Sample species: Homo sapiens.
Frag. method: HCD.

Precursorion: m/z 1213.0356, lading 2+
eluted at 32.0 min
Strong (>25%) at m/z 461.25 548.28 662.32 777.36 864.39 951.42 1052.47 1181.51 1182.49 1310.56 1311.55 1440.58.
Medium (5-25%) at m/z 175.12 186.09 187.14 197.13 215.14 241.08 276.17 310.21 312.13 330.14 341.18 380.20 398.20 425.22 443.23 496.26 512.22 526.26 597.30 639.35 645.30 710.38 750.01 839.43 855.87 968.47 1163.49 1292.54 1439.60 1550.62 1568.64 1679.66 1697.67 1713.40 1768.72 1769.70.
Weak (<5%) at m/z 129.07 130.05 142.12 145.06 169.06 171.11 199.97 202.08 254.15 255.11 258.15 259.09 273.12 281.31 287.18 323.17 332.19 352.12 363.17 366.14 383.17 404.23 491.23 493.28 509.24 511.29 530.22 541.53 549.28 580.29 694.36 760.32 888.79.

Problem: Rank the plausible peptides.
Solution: {"LTLGSGQAEEEEETSSDNSGQTR": "99%"}

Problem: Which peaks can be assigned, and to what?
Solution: 175.12 y1, 276.17 y2, 404.23 y3, 461.25 y4, 548.28 y5, 662.32 y6, 777.36 y7, 864.39 y8, 951.42 y9, 1052.47 y10, 1181.51 y11, 1310.56 y12, 1439.60 y13, 1568.64 y14, 1697.67 y15, 1768.72 y16, 215.14 b2, 645.30 y6-NH3, 760.32 y7-NH3, 1163.49 y11-H2O, 1292.54 y12-H2O, 1550.62 y14-H2O, 1679.66 y15-H2O, 197.13 b2-H2O, 310.21 b3-H2O, 511.29 b6-H2O, 639.35 b7-H2O, 710.38 b8-H2O, 839.43 b9-H2O, 968.47 b10-H2O, 187.14 a2, 145.06 int. GS, 171.11 int. LG, 186.09 int. GQ, 202.08 int. NS, 241.08 int. EE-H2O, 255.11 int. SGQ-H2O, 258.15 int. LGS, 259.09 int. EE, 273.12 int. SGQ, 330.14 int. GSGQ